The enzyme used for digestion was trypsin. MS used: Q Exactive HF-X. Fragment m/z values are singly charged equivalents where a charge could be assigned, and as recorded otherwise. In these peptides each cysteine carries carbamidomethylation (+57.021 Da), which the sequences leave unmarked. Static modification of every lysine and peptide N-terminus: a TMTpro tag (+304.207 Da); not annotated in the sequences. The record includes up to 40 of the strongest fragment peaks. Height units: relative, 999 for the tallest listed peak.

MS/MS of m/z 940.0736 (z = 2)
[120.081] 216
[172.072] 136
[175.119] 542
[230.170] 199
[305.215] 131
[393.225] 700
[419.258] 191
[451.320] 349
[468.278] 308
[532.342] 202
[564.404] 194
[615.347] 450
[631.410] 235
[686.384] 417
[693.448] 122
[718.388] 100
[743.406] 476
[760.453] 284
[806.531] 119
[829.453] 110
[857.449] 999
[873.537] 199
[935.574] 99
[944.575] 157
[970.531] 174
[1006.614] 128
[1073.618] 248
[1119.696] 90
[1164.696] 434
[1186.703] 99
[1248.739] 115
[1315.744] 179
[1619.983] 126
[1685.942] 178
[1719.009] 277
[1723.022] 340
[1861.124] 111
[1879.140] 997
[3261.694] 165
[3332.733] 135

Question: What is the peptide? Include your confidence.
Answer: NLVELAELELK
P(correct): 0.99

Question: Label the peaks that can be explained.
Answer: whole tag (305.215), b1+ (419.258), y1+ (451.320), b2+ (532.342), y2+ (564.404), b3+ (631.410), y3+ (693.448), b4+ (760.453), y4+ (806.531), b5+ (873.537), y5+ (935.574), b6+ (944.575), y6+ (1006.614), b7+ (1073.618), y7+ (1119.696), b8+ (1186.703), y8+ (1248.739), b9+ (1315.744), precursor+ (1879.140)

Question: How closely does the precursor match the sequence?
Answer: Against the calculated m/z of 940.0734, the error is +0.2 ppm.

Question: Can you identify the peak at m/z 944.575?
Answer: The ion b6+ accounts for m/z 944.575: the first 6 residues (NLVELA), charge 1+.

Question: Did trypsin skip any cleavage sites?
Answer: None.

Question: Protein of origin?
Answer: Sorting nexin (SNX6, A0A9F2QYX2), residues 376 to 386.